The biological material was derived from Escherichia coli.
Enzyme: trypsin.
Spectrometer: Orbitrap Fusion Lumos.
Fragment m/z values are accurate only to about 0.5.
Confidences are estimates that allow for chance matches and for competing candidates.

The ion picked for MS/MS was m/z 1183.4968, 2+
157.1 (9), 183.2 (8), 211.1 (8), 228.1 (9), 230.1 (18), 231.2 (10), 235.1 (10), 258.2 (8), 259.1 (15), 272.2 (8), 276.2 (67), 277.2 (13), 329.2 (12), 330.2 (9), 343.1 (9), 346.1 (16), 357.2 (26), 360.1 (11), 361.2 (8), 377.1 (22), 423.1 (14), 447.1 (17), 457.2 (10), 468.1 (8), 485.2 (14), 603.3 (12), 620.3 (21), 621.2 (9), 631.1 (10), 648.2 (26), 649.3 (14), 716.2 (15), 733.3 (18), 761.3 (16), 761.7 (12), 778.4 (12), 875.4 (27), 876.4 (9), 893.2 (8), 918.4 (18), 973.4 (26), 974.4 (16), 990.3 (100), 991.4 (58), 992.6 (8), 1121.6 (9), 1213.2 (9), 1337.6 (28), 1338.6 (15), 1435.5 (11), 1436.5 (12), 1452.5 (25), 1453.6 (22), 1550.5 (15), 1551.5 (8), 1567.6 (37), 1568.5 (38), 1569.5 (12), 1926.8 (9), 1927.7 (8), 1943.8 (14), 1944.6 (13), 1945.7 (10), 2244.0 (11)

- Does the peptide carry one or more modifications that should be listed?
  Modifications to report: none.

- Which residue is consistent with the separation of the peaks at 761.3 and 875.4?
  Gap: 114.1 | Match: asparagine (N) | Residue mass: 114.0

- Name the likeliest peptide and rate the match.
  RAEQYLNDMTDDDFNDFKE, almost certain

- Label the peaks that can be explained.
  211.1 is b2-NH3 | 228.1 is b2 | 258.2 is y2-H2O | 259.1 is y2-NH3 | 276.2 is y2 | 329.2 is a3 | 357.2 is b3 | 423.1 is y3 | 457.2 is a4 | 468.1 is b4-NH3 | 485.2 is b4 | 620.3 is a5 | 631.1 is b5-NH3 | 648.2 is b5 | 649.3 is b5 M+1 | 733.3 is a6 | 761.3 is b6 | 875.4 is b7 | 876.4 is b7 M+1 | 973.4 is b8-NH3 | 974.4 is b8-NH3 M+1 | 990.3 is b8 | 991.4 is b8 M+1 | 1121.6 is b9 | 1337.6 is b11 | 1338.6 is b11 M+1 | 1435.5 is b12-NH3 | 1436.5 is b12-NH3 M+1 | 1452.5 is b12 | 1453.6 is b12 M+1 | 1550.5 is b13-NH3 | 1551.5 is b13-NH3 M+1 | 1567.6 is b13 | 1568.5 is b13 M+1 | 1926.8 is b16-NH3 | 1927.7 is b16-NH3 M+1 | 1943.8 is b16 | 1944.6 is b16 M+1

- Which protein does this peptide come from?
  Antitoxin YafN (yafN, Q47156), residues 79 to 97.

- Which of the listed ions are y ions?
  y2 and y3.

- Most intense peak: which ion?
  At m/z 990.3: b8, corresponding to the first 8 residues (RAEQYLND), charge 1+.